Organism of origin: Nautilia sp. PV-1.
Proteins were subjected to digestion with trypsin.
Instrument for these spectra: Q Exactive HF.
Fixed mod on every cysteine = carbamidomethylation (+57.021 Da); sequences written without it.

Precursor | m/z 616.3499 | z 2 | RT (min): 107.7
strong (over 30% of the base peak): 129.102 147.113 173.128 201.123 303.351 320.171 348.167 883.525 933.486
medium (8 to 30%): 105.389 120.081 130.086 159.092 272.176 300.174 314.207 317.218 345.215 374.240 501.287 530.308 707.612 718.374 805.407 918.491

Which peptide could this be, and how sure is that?
TVIISPEFPTK
ID confidence: 99%
Alternative assignments: none

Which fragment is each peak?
{"120.081": "imm(F)", "129.102": "y1-H2O", "130.086": "y1-NH3", "147.113": "y1", "173.128": "a2", "201.123": "b2", "314.207": "b3", "345.215": "y3", "718.374": "y6", "805.407": "y7", "918.491": "y8"}

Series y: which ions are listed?
y1, y3, y6, y7 and y8.